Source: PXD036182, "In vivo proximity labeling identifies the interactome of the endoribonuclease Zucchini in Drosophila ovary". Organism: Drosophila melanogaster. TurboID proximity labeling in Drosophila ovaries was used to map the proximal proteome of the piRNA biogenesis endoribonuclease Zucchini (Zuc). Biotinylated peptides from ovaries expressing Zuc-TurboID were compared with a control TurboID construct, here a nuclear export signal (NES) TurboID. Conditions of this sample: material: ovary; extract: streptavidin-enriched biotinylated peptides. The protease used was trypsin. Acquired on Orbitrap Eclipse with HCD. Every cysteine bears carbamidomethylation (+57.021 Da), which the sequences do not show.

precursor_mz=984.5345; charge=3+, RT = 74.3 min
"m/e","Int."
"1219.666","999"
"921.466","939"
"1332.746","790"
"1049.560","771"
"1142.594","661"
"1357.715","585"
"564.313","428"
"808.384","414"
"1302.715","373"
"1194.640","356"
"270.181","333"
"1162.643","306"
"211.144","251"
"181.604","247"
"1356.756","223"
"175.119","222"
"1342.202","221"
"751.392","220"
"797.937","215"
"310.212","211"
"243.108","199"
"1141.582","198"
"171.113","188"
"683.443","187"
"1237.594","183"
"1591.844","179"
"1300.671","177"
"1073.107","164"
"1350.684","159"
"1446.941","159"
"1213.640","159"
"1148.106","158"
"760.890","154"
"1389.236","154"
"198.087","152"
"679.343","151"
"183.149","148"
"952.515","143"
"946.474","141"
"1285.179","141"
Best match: IGVLDESRMKLDYVLGLKIEDFLER
Conf.: near certain, 99%
Modified residues: none
Chemical formula: C133H219N33O40S
Calculated mass: 2950.5838 Da
Precursor error: -0.7 ppm
Bond coverage: 14 of 24
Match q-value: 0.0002
Protein match: Small ribosomal subunit protein uS4 (RpS9, P55935)
Observed mass: 2950.582 Da
Order not shown by the fragments: I1-G2, D5-D12, F22-E24
Assignments: 171.113 b2, 175.119 y1, 270.181 b3, 564.313 y4, 679.343 y5, 760.890 b13++, 797.937 y13++, 808.384 y6, 921.466 y7, 1049.560 y8, 1162.643 y9, 1194.640 b21++, 1219.666 y10, 1285.179 y21++, 1332.746 y11, 1357.715 b12, 1389.236 b24++
Looks chimeric with: VKPPFYAM(ox)YEQGLISAPVFSFYLNR (3+, m/z 985.17): 946.474 y7, 1142.594 y9, 1213.640 y10, 1300.671 y11